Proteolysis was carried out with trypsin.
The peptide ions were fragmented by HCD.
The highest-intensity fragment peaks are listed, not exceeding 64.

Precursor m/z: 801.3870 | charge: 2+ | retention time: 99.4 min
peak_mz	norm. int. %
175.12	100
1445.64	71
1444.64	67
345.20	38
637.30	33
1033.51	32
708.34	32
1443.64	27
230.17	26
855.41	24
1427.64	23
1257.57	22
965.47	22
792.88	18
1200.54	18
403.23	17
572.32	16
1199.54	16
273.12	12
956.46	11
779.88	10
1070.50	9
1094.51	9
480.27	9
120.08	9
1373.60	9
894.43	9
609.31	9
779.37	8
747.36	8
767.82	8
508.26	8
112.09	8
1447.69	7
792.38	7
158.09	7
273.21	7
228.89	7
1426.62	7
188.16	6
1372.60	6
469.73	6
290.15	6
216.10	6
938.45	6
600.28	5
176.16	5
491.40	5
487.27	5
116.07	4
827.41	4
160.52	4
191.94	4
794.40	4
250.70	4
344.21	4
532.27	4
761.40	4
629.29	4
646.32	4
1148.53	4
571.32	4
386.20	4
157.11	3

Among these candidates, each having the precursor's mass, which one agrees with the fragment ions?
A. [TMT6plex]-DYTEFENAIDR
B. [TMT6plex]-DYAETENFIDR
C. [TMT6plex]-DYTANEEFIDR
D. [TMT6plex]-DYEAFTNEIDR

D: [TMT6plex]-DYEAFTNEIDR.

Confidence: 99%
Peaks accounted for: 112.09 imm. R-NH3; 120.08 imm. F; 157.11 y(1)-H2O; 158.09 y(1)-NH3; 175.12 y(1); 216.10 TN internal; 230.17 whole tag; 273.12 y(2)-NH3; 290.15 y(2); 345.20 b(1); 386.20 y(3)-NH3; 403.23 y(3); 480.27 a(2); 508.26 b(2); 532.27 y(4); 609.31 a(3); 629.29 y(10)^2; 637.30 b(3); 646.32 y(5); 708.34 b(4); 747.36 y(6); 792.38 precursor-H2O^2; 792.88 precursor-NH3^2; 827.41 a(5); 855.41 b(5); 894.43 y(7); 938.45 b(6)-H2O; 956.46 b(6); 965.47 y(8); 1070.50 b(7); 1094.51 y(9); 1199.54 b(8); 1200.54 b(8)+i; 1257.57 y(10); 1427.64 b(10)